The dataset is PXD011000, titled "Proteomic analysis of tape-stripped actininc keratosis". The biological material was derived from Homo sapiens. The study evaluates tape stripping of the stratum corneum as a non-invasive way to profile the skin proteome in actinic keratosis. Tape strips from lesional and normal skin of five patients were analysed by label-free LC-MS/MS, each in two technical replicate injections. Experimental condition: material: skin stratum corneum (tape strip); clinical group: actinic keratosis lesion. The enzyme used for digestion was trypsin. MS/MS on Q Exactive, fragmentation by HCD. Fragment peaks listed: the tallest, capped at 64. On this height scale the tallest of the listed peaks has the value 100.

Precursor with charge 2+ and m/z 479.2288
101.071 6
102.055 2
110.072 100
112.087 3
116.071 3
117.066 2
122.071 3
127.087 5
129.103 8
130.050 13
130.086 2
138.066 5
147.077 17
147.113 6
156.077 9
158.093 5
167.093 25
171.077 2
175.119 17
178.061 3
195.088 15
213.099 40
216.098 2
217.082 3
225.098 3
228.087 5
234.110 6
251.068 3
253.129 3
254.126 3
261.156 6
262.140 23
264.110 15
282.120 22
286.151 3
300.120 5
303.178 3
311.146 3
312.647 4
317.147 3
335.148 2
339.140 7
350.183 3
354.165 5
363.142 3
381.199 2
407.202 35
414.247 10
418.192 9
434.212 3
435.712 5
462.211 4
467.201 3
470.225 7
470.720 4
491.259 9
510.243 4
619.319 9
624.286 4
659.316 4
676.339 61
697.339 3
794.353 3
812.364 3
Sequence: SGHGQSTQR
Est. probability: 99%
Theoretical neutral mass: 956.4424 Da
Matched intensity: 61%
Cleavages seen: 7 of 8
Source protein: Filaggrin-2 (FLG2, Q5D862)
Organism: Homo sapiens
Observed mass: 956.443 Da
Termini: one end was not made by the enzyme
Ion assignments: y1 = 175.12, y2 = 303.18, y4 = 491.26, y5 = 619.32, y6 = 676.34, y7^2+ = 407.20, y8^2+ = 435.71, b3 = 282.12, b4 = 339.14, b5 = 467.20, y1-NH3 = 158.09, y2-NH3 = 286.15, y6-NH3 = 659.32, b3-H2O = 264.11, b5-H2O^2+ = 225.10, a2 = 117.07, a3 = 254.13, a4 = 311.15, precursor-H2O^2+ = 470.23, precursor-NH3^2+ = 470.72, int(GH-CO) = 167.09, int(GH) = 195.09, int(QS) = 216.10, int(QST) = 317.15, immonium Q = 101.07, immonium H = 110.07, immonium R-NH3 = 112.09